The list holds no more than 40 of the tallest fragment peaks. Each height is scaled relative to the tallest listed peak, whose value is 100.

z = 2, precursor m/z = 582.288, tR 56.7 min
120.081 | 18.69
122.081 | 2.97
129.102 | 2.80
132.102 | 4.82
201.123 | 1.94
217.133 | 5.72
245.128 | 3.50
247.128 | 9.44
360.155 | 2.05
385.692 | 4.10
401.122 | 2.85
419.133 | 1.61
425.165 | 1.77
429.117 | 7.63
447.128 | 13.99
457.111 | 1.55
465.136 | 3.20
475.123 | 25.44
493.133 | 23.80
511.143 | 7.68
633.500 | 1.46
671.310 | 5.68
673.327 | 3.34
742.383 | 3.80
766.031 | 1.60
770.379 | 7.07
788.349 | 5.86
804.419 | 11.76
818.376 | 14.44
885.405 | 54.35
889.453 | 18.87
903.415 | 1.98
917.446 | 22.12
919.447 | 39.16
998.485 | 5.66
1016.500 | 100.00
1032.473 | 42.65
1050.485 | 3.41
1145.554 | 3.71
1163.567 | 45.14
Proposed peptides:
- FPDSRTNVDL (very strong)
Intensity explained: 65% | Species: Homo sapiens
Identified fragments: [(120.08, "Imm-F"), (132.10, "y1"), (217.13, "a2"), (245.13, "b2"), (247.13, "y2"), (360.16, "b3"), (671.31, "internal-PDSRTN"), (804.42, "y7"), (818.38, "b7"), (889.45, "a8"), (917.45, "b8"), (919.45, "y8"), (998.49, "y9-H2O"), (1016.50, "y9"), (1032.47, "b9"), (1163.57, "precursor")]

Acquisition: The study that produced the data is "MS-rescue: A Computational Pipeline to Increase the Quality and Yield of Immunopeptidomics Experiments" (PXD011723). This one is from Homo sapiens. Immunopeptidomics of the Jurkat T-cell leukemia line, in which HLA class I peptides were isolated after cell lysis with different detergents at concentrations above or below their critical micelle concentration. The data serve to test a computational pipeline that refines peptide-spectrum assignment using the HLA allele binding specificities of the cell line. Proteolytic digestion was not part of the sample preparation. Acquired on Orbitrap Fusion Lumos.